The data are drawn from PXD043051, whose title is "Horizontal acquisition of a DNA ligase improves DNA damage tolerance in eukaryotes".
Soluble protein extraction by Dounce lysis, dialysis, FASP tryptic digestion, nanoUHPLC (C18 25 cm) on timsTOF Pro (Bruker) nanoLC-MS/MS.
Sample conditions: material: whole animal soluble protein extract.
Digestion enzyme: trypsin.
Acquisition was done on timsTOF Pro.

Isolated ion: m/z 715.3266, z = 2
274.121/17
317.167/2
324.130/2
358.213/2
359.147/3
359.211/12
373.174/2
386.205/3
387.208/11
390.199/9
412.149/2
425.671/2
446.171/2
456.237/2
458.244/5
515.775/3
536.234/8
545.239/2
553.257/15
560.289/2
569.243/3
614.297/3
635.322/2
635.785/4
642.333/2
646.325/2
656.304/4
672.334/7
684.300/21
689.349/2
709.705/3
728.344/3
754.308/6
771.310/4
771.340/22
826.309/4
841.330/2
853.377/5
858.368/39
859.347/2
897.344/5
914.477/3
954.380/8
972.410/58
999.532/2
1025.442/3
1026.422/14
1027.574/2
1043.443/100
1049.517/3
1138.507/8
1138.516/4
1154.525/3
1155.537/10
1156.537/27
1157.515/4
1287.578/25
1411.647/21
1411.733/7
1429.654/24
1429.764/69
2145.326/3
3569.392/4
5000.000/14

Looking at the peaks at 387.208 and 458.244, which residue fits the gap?
The interval measures 71.036 and matches alanine (A), residue mass 71.037.

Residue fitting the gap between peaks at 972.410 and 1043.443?
The match is alanine (A): gap 71.033, residue mass 71.037.

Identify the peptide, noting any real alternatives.
1. AAMIANSSMYNEK | very high, 99%

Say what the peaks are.
274.121: b3, 359.211: a4, 373.174: y3-NH3, 386.205: int(IANS), 387.208: b4, 390.199: y3, 458.244: b5, 536.234: y4-NH3, 553.257: y4, 635.785: y11-NH3 2+, 684.300: y5, 728.344: b8-H2O, 754.308: y6-NH3, 771.340: y6, 841.330: y7-NH3, 858.368: y7, 954.380: y8-H2O, 972.410: y8, 1025.442: y9-H2O, 1026.422: y9-NH3, 1043.443: y9, 1138.516: y10-H2O, 1156.537: y10, 1287.578: y11, 1429.654: parent